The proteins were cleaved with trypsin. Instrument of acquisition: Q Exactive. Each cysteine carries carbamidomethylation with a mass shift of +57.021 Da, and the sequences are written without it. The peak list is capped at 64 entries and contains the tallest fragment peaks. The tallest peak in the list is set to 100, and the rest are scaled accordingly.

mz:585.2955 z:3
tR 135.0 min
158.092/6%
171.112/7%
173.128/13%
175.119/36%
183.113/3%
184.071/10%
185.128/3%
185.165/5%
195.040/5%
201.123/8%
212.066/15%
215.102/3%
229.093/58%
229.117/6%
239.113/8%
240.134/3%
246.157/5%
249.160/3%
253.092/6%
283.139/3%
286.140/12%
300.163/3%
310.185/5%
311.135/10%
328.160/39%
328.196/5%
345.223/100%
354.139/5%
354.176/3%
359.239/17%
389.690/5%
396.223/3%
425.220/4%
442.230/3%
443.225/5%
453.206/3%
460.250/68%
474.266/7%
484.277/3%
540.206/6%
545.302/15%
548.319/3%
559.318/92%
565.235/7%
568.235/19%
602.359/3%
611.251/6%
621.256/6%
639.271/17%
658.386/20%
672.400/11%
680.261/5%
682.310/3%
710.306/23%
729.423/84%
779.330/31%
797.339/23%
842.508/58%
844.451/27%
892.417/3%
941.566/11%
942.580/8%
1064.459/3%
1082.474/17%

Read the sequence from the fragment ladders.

The precursor ion (m/z 585.2955, charge 3+) has a neutral mass of 1752.865 Da.

y-ion series, C-terminus onward, starting at 19.018 (water plus a proton):
y1 175.119: +156.101 = R
y3 345.223: +170.104 = possibly A + V, or G + L/I
y4 460.250: +115.027 = D
y5 559.318: +99.068 = V
y6 672.400: +113.082 = L/I
y7 729.423: +57.023 = G
y8 844.451: +115.028 = D
What remains between the final y ion and the whole peptide (MH+)? 909.42 = residues not identified by this step

With a proton (1.007) as the starting point, the b ladder from the N-terminus reads:
b2 215.102: +214.095 = possibly D + V
b4 453.206: +238.104 = possibly H + T
b5 568.235: +115.029 = D
b6 639.271: +71.036 = A
b7 710.306: +71.035 = A
b8 797.339: +87.033 = S
b 1082.474: +285.135 = possibly E + R, or V + W

From b 797.339, y 844.451 and the neutral mass: 113.09 = L/I

Combined: (214.095 Da)(238.104 Da)DAASLDGLVD(170.104 Da)R. These steps give only the mass of each gap. L is written for L/I.

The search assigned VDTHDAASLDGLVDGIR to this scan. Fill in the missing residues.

Gap 214.095 -> VD (214.095)
Gap 238.104 -> TH (238.107)
Gap 170.104 -> GI (170.106)
The whole peptide comes to 1752.864 Da, against 1752.865 measured.

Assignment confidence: 99%
Annotation: 345.223 y(3), 559.318 y(5), 729.423 y(7), 460.250 y(4), 175.119 y(1), 779.330 b(8)-H2O, 844.451 y(8), 710.306 b(7), 797.339 b(8), 568.235 b(5), 1082.474 b(11), 639.271 b(6), 173.128 internal-SL-CO, 286.140 internal-LDG, 672.400 y(6), 311.135 b(6)-H2O++, 201.123 internal-SL, 239.113 internal-TH, 171.112 internal-GL, 229.117 internal-LD, 621.256 b(6)-H2O, 158.092 y(1)-NH3, 253.092 internal-HD, 354.139 internal-DTH, 443.225 y(4)-NH3, 328.196 y(3)-NH3, 215.102 b(2), 1064.459 b(11)-H2O, 453.206 b(4), 892.417 b(9)-H2O, 183.113 internal-SL-H2O, 682.310 a(7)